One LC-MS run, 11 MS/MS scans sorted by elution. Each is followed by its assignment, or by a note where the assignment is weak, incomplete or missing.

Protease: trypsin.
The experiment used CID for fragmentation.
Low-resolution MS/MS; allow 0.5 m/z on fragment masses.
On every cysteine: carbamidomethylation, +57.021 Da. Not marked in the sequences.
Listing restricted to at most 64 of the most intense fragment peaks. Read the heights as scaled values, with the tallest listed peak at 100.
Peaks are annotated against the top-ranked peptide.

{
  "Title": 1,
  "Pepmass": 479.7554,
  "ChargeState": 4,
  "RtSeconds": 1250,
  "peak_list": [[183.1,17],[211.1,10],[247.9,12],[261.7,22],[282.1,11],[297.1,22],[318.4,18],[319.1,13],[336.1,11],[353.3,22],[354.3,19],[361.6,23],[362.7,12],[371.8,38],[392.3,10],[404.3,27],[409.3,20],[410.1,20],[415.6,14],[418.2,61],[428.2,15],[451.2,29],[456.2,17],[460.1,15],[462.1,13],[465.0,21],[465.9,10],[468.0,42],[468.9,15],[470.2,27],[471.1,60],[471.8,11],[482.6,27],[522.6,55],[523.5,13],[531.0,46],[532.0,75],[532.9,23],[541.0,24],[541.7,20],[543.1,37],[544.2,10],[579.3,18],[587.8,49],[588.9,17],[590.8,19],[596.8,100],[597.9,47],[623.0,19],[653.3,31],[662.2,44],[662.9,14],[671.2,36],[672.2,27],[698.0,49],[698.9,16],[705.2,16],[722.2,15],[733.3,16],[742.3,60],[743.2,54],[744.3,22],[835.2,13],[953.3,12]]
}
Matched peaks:
* 247.9 = y2
* 319.1 = y3
* 456.2 = y4
* 543.1 = y5
* 671.2 = y6
* 336.1 = y6^2
* 742.3 = y7
* 371.8 = y7^2
* 428.2 = y8^2
* 318.4 = y9^3
* 541.7 = y10^2
* 662.2 = y12^2
* 698.0 = y13^2
* 733.3 = y14^2
* 596.8 = y17^3
* 451.2 = b4
* 261.7 = b5^2
* 722.2 = b7
* 418.2 = b8^2
* 482.6 = b9^2
* 531.0 = b10^2
* 587.8 = b11^2
* 705.2 = b7-NH3
* 297.1 = b6^2 or b3-NH3
* 835.2 = b8 or b16^2
* 544.2 = y5 M+1
Peptide call: KGQHAAEIQ(+0.98)PLAQSHATK
Match probability: 95%
Alternative assignments: none close
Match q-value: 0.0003 | Observed mass: 1914.992 Da

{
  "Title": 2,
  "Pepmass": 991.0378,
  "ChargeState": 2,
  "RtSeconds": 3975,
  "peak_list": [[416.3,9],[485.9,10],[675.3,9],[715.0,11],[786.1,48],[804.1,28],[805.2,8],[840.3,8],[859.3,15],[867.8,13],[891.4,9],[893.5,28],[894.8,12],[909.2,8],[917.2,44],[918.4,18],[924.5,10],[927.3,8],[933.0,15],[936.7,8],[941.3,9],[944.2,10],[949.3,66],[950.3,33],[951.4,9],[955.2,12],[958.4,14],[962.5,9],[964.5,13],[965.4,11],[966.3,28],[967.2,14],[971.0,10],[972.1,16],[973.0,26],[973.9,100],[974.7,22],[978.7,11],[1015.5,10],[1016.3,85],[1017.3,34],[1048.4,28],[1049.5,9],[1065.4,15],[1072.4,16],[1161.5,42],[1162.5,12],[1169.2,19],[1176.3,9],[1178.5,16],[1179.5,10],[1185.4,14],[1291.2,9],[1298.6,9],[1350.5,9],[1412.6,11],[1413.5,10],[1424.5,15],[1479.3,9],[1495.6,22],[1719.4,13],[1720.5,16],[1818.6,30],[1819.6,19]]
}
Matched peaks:
* 485.9 = y4
* 944.2 = y8
* 1072.4 = y9
* 1185.4 = y10
* 1298.6 = y11
* 1412.6 = y12
* 1424.5 = b12
* 1495.6 = b13
* 927.3 = y8-NH3
* 891.4 = b8-H2O
* 1413.5 = y12 M+1
Peptide call: DQLIVNLLKEEQ(+0.98)APQNK
Match probability: 60%
Alternative assignments: something unlisted (40%)
Observed mass: 1980.061 Da

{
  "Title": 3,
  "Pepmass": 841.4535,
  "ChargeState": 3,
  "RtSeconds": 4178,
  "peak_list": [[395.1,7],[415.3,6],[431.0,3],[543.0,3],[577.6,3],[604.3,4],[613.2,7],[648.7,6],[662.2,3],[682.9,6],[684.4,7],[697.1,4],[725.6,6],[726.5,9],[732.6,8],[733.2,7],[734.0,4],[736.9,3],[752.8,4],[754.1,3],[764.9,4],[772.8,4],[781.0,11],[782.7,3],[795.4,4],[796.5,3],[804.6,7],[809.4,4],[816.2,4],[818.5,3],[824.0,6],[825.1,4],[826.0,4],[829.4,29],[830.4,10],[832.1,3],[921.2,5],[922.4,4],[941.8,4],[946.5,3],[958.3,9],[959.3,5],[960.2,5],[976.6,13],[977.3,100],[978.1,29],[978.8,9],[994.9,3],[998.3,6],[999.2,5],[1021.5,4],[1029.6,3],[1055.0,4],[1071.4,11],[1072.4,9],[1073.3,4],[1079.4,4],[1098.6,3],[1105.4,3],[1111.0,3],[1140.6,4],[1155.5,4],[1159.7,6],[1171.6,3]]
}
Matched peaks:
* 604.3 = y6
* 732.6 = y8
* 829.4 = y9
* 958.3 = y10
* 1071.4 = y11
* 1140.6 = y23^2
* 976.6 = b9-H2O
* 977.3 = b9-NH3
* 830.4 = y9 M+1
* 959.3 = y10 M+1
* 1072.4 = y11 M+1
Peptide call: LKPEQLGDISVGNVLEPGAGAVMAR selected as M+1
Match probability: 55%
Alternative assignments: something unlisted (45%)
Observed mass: 2521.339 Da (M+1 peak)

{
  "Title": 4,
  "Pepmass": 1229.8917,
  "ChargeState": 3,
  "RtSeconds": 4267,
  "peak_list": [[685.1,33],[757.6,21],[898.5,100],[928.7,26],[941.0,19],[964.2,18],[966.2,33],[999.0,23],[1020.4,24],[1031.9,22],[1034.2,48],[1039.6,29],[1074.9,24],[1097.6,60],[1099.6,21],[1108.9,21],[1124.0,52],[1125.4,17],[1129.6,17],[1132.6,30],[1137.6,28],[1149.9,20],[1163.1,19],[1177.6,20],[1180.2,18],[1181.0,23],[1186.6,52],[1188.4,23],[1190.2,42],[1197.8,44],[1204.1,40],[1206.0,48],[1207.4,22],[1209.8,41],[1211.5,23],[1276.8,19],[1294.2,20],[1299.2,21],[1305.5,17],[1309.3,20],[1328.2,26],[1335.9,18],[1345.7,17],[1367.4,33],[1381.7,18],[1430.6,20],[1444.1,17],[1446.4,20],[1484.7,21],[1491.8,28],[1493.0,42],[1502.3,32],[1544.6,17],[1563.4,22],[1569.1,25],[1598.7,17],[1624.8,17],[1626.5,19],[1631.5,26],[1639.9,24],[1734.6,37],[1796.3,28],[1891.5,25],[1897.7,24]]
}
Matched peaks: no assignments
Peptide call: no reliable match
Observed mass: 3686.653 Da

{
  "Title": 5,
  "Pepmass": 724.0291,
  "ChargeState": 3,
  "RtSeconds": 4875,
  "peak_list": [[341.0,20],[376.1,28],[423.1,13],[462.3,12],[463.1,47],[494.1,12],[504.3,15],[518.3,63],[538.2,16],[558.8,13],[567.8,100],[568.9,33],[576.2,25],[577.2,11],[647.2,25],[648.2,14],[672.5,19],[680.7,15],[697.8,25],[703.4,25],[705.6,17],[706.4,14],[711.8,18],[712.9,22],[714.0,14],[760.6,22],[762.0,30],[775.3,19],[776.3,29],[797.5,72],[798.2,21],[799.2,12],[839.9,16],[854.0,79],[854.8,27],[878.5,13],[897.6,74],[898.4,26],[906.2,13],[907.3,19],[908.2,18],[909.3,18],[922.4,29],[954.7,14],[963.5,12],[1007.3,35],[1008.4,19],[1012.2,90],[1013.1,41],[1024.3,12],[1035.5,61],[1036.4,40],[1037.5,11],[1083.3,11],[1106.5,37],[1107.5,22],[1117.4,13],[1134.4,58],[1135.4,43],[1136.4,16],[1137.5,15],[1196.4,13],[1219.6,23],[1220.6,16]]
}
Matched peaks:
* 376.1 = y3
* 463.1 = y4
* 576.2 = y5
* 906.2 = y8
* 1134.4 = y10
* 567.8 = y10^2
* 922.4 = b7
* 1035.5 = b8
* 797.5 = b13^2
* 854.0 = b14^2
* 897.6 = b15^2
* 954.7 = b16^2
* 1012.2 = b17^2
* 1117.4 = y10-NH3
* 518.3 = b8^2 or b4
* 647.2 = y6 or b5
* 697.8 = y12^2 or b11^2
* 762.0 = y13^2 or b12^2
* 775.3 = y7 or b6
* 577.2 = y5 M+1
* 1036.4 = b8 M+1
* 1135.4 = y10 M+1
Peptide call: KIEFEQFLPMMQAISNN(+0.98)K selected as M+1
Match probability: 90%
Alternative assignments: none close
Observed mass: 2169.065 Da (M+1 peak)

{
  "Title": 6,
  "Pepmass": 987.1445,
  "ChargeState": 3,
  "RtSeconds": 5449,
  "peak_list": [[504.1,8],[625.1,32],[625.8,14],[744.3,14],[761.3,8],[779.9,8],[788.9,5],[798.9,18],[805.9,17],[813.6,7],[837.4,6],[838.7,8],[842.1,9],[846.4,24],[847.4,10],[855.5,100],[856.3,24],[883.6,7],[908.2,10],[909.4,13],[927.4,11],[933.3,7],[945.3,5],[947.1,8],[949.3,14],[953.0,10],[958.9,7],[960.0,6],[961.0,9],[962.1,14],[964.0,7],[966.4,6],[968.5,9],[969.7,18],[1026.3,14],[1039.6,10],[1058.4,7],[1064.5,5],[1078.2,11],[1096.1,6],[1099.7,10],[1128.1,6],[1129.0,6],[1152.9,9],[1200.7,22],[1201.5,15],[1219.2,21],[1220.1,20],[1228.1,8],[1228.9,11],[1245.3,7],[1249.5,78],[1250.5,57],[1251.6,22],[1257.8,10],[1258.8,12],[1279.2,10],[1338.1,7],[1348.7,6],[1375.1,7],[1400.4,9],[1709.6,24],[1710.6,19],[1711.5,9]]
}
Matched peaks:
* 504.1 = y4
* 761.3 = y7
* 1039.6 = y9
* 1249.5 = y11
* 625.1 = y11^2
* 1348.7 = y12
* 779.9 = y14^2
* 837.4 = y15^2
* 1400.4 = b12
* 805.9 = b14^2
* 1709.6 = b15
* 855.5 = b15^2
* 1026.3 = b18^2
* 1099.7 = b19^2
* 1128.1 = b20^2
* 1228.1 = b22^2
* 744.3 = y7-NH3
* 846.4 = b15-H2O^2
* 1219.2 = b22-H2O^2
* 1250.5 = y11 M+1
* 1710.6 = b15 M+1
Peptide call: DISVLQCHGDCDPLVPLMFGSLTVER selected as M+1
Match probability: 90%
Alternative assignments: none close
Observed mass: 2958.412 Da (M+1 peak)

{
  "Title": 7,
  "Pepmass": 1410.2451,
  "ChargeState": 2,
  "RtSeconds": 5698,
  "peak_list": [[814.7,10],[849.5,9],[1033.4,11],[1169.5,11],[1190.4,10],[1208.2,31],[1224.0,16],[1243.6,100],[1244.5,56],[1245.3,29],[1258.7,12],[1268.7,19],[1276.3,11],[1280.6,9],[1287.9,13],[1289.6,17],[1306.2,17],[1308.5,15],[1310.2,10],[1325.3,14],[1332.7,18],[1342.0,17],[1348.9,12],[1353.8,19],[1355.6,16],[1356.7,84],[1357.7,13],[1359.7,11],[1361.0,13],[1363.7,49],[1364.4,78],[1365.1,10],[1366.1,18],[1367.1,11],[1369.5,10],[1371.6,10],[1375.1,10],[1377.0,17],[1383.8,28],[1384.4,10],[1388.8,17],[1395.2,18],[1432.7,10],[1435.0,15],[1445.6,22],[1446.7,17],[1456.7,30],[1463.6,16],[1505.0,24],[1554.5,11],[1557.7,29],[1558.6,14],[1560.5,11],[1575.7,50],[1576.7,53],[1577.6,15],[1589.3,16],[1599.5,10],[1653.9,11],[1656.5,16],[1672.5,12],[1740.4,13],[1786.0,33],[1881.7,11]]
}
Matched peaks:
* 1243.6 = y11
* 1356.7 = y12
* 1786.0 = y16
* 1363.7 = b12
* 1575.7 = b14
* 1653.9 = y15-H2O
* 1445.6 = b13-NH3
* 1557.7 = b14-H2O
* 1033.4 = b9 or y9
* 1244.5 = y11 M+1
* 1357.7 = y12 M+1
* 1446.7 = b13-NH3 M+1
* 1558.6 = b14-H2O M+1
* 1576.7 = b14 M+1
Peptide call: NPTLFIFAENDTVIPLEQVSTLTQK selected as M+1
Match probability: 20%
Alternative assignments: N(+0.98)PTLFIFAENDTVIPLEQVSTLTQK (20%); something unlisted (60%)
Observed mass: 2818.476 Da (M+1 peak)

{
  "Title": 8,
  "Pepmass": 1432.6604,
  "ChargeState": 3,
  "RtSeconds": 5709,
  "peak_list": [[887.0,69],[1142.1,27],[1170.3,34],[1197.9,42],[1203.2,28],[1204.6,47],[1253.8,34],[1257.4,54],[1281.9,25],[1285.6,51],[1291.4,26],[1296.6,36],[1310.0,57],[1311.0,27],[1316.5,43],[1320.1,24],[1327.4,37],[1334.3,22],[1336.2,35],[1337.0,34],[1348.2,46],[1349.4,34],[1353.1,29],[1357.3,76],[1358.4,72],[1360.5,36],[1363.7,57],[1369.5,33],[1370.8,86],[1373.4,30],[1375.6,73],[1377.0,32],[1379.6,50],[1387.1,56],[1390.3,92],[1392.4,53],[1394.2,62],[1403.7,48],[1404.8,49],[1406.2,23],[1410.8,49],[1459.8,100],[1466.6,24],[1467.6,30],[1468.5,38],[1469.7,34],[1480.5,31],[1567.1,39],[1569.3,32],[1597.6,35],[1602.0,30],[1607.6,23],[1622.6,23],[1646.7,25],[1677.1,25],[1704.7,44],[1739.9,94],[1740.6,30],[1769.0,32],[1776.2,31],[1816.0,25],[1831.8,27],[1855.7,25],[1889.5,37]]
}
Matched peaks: no assignments
Peptide call: no reliable match
Observed mass: 4294.959 Da

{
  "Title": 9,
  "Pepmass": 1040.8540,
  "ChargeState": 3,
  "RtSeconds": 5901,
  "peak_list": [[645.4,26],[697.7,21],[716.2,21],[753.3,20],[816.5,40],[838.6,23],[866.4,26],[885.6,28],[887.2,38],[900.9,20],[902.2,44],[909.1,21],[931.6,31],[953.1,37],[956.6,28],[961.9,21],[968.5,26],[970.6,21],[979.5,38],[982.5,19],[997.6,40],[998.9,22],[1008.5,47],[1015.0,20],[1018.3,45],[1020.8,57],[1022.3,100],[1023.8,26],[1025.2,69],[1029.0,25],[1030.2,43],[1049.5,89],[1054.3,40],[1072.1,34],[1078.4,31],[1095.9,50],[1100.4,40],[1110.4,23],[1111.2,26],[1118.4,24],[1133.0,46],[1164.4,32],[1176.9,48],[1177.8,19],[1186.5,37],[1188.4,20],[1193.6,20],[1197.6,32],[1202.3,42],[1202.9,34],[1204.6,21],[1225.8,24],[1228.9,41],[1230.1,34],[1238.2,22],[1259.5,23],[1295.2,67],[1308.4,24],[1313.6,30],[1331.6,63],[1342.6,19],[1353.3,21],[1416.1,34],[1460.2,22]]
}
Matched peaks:
* 645.4 = y5
* 716.2 = y6
* 902.2 = y7
* 1225.8 = y20^2
* 816.5 = b14^2
* 931.6 = b16^2
* 1202.9 = b20^2
* 1238.2 = b21^2
* 1295.2 = b22^2
* 1193.6 = b20-H2O^2
* 866.4 = y14^2 or b15^2
Peptide call: VNTLNKEVQSEFIEVMNEIWANDQIR selected as M+1
Match probability: 50%
Alternative assignments: VNTLNKEVQSEFIEVMN(+0.98)EIWANDQIR (20%); something unlisted (30%)
A deamidated peptide is hard to tell from a heavier isotope of the unmodified one.
Observed mass: 3119.540 Da (M+1 peak)

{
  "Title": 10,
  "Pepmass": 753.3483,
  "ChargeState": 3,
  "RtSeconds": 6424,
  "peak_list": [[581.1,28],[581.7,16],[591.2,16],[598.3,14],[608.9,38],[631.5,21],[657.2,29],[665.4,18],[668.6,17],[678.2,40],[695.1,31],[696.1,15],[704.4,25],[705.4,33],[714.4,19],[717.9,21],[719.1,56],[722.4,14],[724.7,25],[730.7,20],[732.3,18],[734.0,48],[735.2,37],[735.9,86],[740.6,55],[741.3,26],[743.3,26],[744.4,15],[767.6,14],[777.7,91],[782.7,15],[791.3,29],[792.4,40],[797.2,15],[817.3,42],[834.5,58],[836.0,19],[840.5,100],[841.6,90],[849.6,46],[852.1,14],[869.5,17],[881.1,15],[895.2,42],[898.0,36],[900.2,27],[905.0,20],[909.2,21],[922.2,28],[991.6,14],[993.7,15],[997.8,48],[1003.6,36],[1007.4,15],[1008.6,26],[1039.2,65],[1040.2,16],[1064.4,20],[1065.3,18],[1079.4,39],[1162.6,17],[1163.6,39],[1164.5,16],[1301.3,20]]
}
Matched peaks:
* 591.2 = y5
* 705.4 = y13^2
* 740.6 = y14^2
* 997.8 = y20^2
* 849.6 = b9
* 991.6 = b11
* 777.7 = b16^2
* 834.5 = b17^2
* 1003.6 = b20^2
* 1039.2 = b21^2
* 1162.6 = y10-H2O
* 704.4 = y6 or b15^2
Peptide call: YTPSGQSGAAASESLFISNHAY
Match probability: 80%
Alternative assignments: something unlisted (20%)
Observed mass: 2257.023 Da

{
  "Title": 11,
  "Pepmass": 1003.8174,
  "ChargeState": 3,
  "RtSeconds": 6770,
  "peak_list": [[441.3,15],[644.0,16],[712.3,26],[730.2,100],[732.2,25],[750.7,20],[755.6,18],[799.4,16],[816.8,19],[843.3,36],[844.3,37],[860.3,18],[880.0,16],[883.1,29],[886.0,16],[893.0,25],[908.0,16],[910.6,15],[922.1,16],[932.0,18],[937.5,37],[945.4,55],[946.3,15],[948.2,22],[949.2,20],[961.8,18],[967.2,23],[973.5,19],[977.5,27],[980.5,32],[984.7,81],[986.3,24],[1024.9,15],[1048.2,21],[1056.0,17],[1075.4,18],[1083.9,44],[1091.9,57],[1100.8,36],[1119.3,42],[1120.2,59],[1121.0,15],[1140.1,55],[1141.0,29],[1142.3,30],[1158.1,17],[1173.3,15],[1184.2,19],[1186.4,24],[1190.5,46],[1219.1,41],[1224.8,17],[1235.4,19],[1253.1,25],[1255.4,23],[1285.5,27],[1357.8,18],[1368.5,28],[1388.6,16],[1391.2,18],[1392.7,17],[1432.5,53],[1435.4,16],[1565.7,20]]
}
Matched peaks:
* 730.2 = y7
* 843.3 = y8
* 1119.3 = y10
* 1190.5 = y11
* 755.6 = y14^2
* 1120.2 = y20^2
* 1235.4 = y22^2
* 883.1 = b8
* 1255.4 = b11
* 1368.5 = b12
* 750.7 = b13^2
* 860.3 = b15^2
* 945.4 = b17^2
* 1083.9 = b19^2
* 1140.1 = b20^2
* 712.3 = y7-H2O
Peptide call: DNNPVVMLENELMYGVAFELPAEAQSK selected as M+1
Match probability: 90%
Alternative assignments: none close
Observed mass: 3008.430 Da (M+1 peak)